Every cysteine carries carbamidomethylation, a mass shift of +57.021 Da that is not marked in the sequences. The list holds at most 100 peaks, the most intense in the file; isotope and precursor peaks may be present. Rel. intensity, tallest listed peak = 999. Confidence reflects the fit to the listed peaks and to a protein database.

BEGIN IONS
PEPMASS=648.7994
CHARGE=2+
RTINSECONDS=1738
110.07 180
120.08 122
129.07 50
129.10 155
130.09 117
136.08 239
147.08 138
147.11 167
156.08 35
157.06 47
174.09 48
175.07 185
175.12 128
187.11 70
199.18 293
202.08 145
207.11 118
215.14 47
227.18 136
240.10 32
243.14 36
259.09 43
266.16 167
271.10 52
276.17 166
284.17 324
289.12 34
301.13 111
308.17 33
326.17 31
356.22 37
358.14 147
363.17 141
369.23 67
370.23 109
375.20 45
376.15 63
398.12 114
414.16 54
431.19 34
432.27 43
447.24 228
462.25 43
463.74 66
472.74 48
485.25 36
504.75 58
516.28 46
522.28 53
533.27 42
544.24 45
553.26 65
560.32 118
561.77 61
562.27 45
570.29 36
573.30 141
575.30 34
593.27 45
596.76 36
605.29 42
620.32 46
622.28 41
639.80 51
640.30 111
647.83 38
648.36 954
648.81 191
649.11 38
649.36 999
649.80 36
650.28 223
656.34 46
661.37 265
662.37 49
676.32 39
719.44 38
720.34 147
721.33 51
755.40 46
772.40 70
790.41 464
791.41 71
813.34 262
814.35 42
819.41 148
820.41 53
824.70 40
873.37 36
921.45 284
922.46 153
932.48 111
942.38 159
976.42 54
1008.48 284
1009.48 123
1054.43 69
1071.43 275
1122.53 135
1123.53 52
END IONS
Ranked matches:
#1 SSNSMETLYHK (confident, 99%)
Chemical formula: C54H85N15O20S
Calculated monoisotopic mass: 1295.5816 Da
Error: +2.0 ppm
Source protein: Mediator of RNA polymerase II transcription subunit 12-like protein (MED12L, Q86YW9)
Observed mass: 1295.584 Da
Order not shown by the fragments: none
Ions assigned: 147.11 = y1+; 284.17 = y2+; 447.24 = y3+; 560.32 = y4+; 661.37 = y5+; 790.41 = y6+; 921.45 = y7+; 1008.48 = y8+; 504.75 = y8++; 1122.53 = y9+; 561.77 = y9++; 605.29 = y10++; 175.07 = b2+; 289.12 = b3+; 376.15 = b4+; 129.10 = y1-H2O+; 130.09 = y1-NH3+; 266.16 = y2-H2O+; 772.40 = y6-H2O+; 553.26 = y9-NH3++; 157.06 = b2-H2O+; 271.10 = b3-H2O+; 358.14 = b4-H2O+; 147.08 = a2+; 174.09 = int(SN-CO); 202.08 = int(SN); 215.14 = int(TL); 301.13 = int(YH); 110.07 = immonium H; 136.08 = immonium Y; 562.27 = y9++ 13C; 662.37 = y5+ 13C; 791.41 = y6+ 13C; 922.46 = y7+ 13C; 1009.48 = y8+ 13C; 1123.53 = y9+ 13C

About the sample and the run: The sample was prepared from Homo sapiens. Fragmented using HCD.